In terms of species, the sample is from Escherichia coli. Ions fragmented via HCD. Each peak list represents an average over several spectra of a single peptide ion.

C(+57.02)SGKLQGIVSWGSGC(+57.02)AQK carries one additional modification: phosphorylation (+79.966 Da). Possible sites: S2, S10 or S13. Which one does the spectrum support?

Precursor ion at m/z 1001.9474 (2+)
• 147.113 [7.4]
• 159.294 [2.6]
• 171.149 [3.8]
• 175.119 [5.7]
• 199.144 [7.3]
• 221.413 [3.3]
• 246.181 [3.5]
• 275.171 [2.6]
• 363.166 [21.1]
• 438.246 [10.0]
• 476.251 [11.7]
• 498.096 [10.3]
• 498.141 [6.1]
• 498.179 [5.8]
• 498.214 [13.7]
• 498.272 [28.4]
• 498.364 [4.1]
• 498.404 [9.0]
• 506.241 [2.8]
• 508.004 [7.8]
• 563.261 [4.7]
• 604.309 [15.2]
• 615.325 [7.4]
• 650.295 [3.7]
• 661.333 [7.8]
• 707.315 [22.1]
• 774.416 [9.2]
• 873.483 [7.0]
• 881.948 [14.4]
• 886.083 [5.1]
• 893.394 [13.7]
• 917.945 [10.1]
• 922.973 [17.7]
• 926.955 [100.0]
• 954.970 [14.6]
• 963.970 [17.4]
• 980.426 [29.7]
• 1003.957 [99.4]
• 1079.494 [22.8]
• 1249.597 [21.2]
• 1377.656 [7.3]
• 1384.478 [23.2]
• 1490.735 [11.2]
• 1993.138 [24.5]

The evidence from y9 at 980.426, y10 at 1079.494 and y12 at 1249.597 fits S2 and not S10. For y7 at 707.315, y9 at 980.426 and y10 at 1079.494, S2 gives a match and placement on S13 gives none. It sits on S2: C(+57.02)S(+79.97)GKLQGIVSWGSGC(+57.02)AQK.

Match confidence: 99%
Ions assigned: y1 = 147.113, y2 = 275.171, y4 = 506.241, y5 = 563.261, y6 = 650.295, y7 = 707.315, y8 = 893.394, y9 = 980.426, y10 = 1079.494, y12 = 1249.597, y13 = 1377.656, y14 = 1490.735